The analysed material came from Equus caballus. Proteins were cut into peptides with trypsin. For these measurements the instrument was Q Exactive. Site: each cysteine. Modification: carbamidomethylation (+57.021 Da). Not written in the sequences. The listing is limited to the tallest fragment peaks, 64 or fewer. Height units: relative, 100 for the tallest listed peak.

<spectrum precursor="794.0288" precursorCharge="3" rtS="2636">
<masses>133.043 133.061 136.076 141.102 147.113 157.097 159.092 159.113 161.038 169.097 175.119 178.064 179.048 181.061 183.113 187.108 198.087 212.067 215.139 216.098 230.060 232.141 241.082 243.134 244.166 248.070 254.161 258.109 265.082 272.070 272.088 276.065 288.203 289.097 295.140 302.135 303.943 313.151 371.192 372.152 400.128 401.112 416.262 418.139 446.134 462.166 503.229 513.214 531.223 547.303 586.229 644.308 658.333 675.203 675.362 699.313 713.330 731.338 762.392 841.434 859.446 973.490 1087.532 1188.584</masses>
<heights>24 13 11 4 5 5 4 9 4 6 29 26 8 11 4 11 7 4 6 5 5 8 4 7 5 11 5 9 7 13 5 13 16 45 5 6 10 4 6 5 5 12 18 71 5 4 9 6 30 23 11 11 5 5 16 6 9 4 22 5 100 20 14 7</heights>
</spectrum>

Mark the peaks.
a(1) 133.043
internal-SV-CO 159.113
internal-SV-H2O 169.097
y(1) 175.119
internal-SV 187.108
internal-TN-H2O 198.087
internal-EI-CO 215.139
internal-TN 216.098
internal-CS-H2O 230.060
internal-EI 243.134
internal-CS 248.070
internal-QE 258.109
b(2)-NH3 272.070
internal-DC 276.065
y(2) 288.203
b(2) 289.097
internal-PSQ-H2O 295.140
internal-SVD 302.135
internal-PSQ 313.151
internal-QEI 371.192
b(3)-H2O 400.128
b(3)-NH3 401.112
y(3) 416.262
b(3) 418.139
internal-SVDC 462.166
a(4) 503.229
b(4)-H2O 513.214
b(4) 531.223
y(4) 547.303
b(5) 644.308
y(5)-NH3 658.333
y(5) 675.362
b(6)-H2O 713.330
b(6) 731.338
y(6) 762.392
y(7)-H2O 841.434
y(7) 859.446
y(8) 973.490
y(9) 1087.532
y(10) 1188.584

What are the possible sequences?
CQEILSVDCSTNNPSQMQLR, 99%